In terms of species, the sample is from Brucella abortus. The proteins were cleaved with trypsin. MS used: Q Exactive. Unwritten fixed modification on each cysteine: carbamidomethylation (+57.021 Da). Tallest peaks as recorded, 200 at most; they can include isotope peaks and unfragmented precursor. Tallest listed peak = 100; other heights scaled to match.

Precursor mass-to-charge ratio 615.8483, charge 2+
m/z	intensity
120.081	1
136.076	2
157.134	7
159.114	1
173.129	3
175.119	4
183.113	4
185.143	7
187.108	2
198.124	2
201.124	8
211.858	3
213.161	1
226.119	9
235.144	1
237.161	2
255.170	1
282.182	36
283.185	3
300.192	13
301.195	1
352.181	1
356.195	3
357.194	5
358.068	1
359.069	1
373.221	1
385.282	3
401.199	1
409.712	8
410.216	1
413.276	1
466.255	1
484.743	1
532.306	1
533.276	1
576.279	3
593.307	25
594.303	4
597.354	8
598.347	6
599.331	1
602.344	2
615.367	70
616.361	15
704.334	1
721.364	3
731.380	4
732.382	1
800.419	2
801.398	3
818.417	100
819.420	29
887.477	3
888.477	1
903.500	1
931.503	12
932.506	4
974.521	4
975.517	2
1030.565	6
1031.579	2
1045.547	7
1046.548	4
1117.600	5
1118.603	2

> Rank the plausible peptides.
ISVLPQPSFSR
Estimated confidence: 99%

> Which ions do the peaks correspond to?
m/z 175.119: y1
m/z 593.307: y5
m/z 721.364: y6
m/z 818.417: y7
m/z 409.712: y7^2+
m/z 931.503: y8
m/z 466.255: y8^2+
m/z 1030.565: y9
m/z 1117.600: y10
m/z 201.124: b2
m/z 300.192: b3
m/z 413.276: b4
m/z 576.279: y5-17
m/z 704.334: y6-17
m/z 352.181: y6-18^2+
m/z 801.398: y7-17
m/z 401.199: y7-17^2+
m/z 183.113: b2-18
m/z 282.182: b3-18
m/z 173.129: a2
m/z 385.282: a4
m/z 159.114: internal SV-28
m/z 187.108: internal SV
m/z 198.124: internal PQ-28
m/z 213.161: internal VL
m/z 226.119: internal PQ
m/z 120.081: Imm-F
m/z 283.185: b3-18 isotope
m/z 301.195: b3 isotope
m/z 410.216: y7^2+ isotope
m/z 819.420: y7 isotope
m/z 932.506: y8 isotope
m/z 1118.603: y10 isotope

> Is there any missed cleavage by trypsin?
No missed cleavages.